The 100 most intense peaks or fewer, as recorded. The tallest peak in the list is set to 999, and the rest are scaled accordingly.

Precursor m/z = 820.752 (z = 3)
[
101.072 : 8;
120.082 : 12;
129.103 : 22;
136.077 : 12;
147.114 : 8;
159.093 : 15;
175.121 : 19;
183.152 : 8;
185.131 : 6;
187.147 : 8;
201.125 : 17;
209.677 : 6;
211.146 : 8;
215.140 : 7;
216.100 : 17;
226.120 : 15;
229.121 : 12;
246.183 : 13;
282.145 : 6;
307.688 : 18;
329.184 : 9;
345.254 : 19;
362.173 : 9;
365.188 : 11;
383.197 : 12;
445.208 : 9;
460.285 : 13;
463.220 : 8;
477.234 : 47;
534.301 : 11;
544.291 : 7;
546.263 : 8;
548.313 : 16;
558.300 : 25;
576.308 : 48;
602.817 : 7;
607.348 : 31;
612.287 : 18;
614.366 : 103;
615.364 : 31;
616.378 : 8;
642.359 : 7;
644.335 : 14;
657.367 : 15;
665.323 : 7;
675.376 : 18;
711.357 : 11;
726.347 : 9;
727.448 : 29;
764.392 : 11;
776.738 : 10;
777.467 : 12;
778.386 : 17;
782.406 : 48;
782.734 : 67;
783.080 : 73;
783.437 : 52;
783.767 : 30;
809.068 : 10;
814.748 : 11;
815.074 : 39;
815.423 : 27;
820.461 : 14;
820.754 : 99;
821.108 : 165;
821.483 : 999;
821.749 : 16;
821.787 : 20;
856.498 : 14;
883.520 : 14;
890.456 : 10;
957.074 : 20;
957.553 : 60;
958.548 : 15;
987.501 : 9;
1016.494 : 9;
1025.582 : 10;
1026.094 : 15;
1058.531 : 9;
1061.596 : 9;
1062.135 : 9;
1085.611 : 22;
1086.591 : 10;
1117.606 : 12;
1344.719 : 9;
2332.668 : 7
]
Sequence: EVATYTPQWAEVQTEIPAGTIR
Confidence: highly likely
Elemental formula: C110H170N28O36 | Calculated mass: 2459.2333 Da | Intensity explained: 20% | Organism: Acididesulfobacillus acetoxydans | Observed mass: 2459.234 Da | Order not fixed by the main ion series: E1-V2, A3-T6, P7-A10, E11-V12, P17-I21
Fragment ions: 175.121 y1 +R | 614.366 y6 | 307.688 y6 2+ | 727.448 y7 +I | 856.498 y8 +E | 957.553 y9 +T | 1085.611 y10 +Q | 657.367 y12 2+ +EV | 229.121 b2 +EV | 665.323 b6 | 534.301 y10-H2O 2+ | 282.145 b3-H2O | 383.197 b4-H2O | 546.263 b5-H2O | 201.125 a2 | 814.748 prec-H2O 3+ | 815.074 prec-NH3 3+ | 226.120 int PAG | 329.184 int VQT | 362.173 int YTP | 612.287 int PQWAE | 711.357 int PQWAEV | 101.072 imm. Q | 136.077 imm. Y | 159.093 imm. W | 615.364 y6 iso1 | 958.548 y9 iso1

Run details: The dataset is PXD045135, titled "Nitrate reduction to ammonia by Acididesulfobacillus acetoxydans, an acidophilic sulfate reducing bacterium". Taxon: Acididesulfobacillus acetoxydans. The sample: strain: DSM 29876; material: cells; medium: anoxic basal medium with glycerol and yeast extract; time: mid-exponential phase; treatment: nitrate as electron acceptor (20 mM nitrate). Digestion enzyme: trypsin. Note that the data were acquired on Orbitrap Exploris 480 with HCD fragmentation.